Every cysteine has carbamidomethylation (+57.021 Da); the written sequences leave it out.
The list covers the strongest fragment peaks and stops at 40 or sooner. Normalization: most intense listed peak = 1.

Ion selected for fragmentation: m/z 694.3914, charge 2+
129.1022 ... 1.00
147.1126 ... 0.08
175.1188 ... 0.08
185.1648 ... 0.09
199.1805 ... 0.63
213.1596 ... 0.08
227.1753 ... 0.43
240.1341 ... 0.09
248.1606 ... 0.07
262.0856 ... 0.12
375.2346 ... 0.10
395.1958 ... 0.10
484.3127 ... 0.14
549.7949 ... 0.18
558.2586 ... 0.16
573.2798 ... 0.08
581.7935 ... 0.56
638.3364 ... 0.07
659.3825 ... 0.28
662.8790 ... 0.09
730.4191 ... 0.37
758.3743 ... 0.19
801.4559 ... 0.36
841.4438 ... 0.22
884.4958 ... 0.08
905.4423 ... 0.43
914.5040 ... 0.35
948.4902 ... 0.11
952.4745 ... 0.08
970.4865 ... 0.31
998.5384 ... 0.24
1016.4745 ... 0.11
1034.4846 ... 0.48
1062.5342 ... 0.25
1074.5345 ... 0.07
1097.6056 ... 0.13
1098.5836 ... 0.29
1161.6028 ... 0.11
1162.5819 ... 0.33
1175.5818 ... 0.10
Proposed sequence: ILVNM[Oxidation]AAGQVSIR [0.99]
Mods: oxidation on M5 | Formula: C59H106N18O18S | Precursor error: +2.1 ppm | Cleavages seen: 8 of 12 | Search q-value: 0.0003 | From protein: 3-oxoacyl-[acyl-carrier-protein] synthase, mitochondrial (OXSM, Q9NWU1) | Residues: 183-195 | Precursor neutral mass: 1386.768 Da | Order not shown by the fragments: G8-V10, S11-I12
Peak assignments: 175.1188 (y1), 199.1805 (a2), 227.1753 (b2), 375.2346 (y3), 659.3825 (y6), 730.4191 (y7), 801.4559 (y8), 884.4958 (y9-CH4SO), 948.4902 (y9), 998.5384 (y10-CH4SO), 1062.5342 (y10), 1097.6056 (y11-CH4SO), 1161.6028 (y11)
Looks chimeric with: LIKEFSIYM[Oxidation]TK (2+), giving 147.1126 (y1), 248.1606 (y2), 395.1958 (y3), 484.3127 (b4), 558.2586 (y4), 758.3743 (y6), 905.4423 (y7), 1034.4846 (y8), 1162.5819 (y9)

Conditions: The material is from Homo sapiens. Digestion protease: trypsin. Fragment spectra were generated by HCD and measured on Q Exactive.